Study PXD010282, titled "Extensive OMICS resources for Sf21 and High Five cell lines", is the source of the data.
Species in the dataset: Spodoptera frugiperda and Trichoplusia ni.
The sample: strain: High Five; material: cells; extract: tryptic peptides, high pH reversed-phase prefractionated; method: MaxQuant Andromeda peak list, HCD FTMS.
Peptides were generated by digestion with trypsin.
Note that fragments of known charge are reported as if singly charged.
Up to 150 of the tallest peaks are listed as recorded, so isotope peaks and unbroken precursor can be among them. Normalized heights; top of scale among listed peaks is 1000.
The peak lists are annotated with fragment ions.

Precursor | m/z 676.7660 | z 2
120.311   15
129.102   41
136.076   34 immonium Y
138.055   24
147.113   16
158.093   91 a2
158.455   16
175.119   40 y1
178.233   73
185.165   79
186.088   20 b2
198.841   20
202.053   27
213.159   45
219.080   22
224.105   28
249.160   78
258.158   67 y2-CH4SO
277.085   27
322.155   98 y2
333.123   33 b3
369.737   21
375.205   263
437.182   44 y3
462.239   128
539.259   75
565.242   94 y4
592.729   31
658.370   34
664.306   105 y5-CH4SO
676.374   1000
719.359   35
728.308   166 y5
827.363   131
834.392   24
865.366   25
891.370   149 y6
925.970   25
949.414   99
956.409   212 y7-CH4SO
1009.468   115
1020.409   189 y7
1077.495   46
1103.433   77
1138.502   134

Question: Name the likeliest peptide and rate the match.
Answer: NAM[+15.9949]EYYQDM[+15.9949]R
Probability: 0.99

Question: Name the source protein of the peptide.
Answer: Chromodomain-helicase-DNA-binding protein Mi-2 homolog isoform X1 (LOC113504594, A0A7E5WPT3, Trichoplusia ni), residues 653 to 662.

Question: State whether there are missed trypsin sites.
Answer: Missed sites: 0.

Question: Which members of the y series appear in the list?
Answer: y1, y2, y3, y4, y5, y6 and y7.

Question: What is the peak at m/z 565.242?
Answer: You are looking at y4 at m/z 565.242, which corresponds to the last 4 residues (QDMR), charge 1+.